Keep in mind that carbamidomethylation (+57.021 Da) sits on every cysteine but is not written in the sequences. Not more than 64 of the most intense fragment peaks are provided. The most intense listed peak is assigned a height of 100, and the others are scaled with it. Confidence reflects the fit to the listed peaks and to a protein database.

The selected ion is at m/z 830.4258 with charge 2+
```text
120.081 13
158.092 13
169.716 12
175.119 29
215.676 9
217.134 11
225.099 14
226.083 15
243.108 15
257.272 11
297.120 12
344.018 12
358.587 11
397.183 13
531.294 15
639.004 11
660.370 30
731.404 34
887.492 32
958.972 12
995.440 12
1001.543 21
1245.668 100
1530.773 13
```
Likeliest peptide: QNATPFNGVAPSTTVR
How sure: 90%
Modifications: none
Molecular formula: C71H114N22O24
Calculated mass: 1658.8376 Da
Share of listed intensity explained: 72%
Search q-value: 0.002
Observed mass: 1658.837 Da
Termini: one end was not made by the enzyme
Residues the ladder does not order: Q1-N2, A3-T4, P5-F6, G8-V9, P11-V15
Peaks accounted for: Imm-F 120.081; y1-NH3 158.092; y1 175.119; b2-H2O 225.099; b2-NH3 226.083; b2 243.108; b3-NH3 297.120; b4-H2O 397.183; y6 660.370; y7 731.404; y9 887.492; y10 1001.543; y12 1245.668

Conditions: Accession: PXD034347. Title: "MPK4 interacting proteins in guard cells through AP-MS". Source organism: Arabidopsis thaliana. Sample conditions: treatment: bait: anti-FLAG immunoprecipitation; extract: anti-FLAG immunoprecipitate. Digestion: trypsin. Spectra from Q Exactive, fragmentation method HCD.